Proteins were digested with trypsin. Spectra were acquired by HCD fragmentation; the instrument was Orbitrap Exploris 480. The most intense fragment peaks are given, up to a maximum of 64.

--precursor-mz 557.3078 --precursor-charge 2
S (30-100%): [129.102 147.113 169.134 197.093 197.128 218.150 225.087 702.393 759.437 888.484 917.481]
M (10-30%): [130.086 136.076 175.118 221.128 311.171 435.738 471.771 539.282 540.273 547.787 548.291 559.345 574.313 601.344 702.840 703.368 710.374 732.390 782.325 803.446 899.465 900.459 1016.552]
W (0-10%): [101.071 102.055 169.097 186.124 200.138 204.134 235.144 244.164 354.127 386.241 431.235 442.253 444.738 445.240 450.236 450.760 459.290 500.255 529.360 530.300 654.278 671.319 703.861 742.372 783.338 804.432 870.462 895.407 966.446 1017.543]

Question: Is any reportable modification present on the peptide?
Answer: No modifications to list.

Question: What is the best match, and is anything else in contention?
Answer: PVNTTAVNAAR
Confidence in the match: 99%

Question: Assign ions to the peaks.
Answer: 169.134 (a2); 175.118 (y1); 197.128 (b2); 311.171 (b3); 431.235 (y4); 450.236 (y9-H2O++); 500.255 (y10-NH3++); 530.300 (y5); 548.291 (prec-H2O++); 601.344 (y6); 702.393 (y7); 803.446 (y8); 899.465 (y9-H2O); 900.459 (y9-NH3); 917.481 (y9); 1016.552 (y10)

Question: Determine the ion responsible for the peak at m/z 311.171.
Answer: The ion b3 gives the peak at m/z 311.171; it corresponds to the first 3 residues (PVN), charge 1+.

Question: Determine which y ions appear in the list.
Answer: y1, y4, y5, y6, y7, y8, y9 and y10.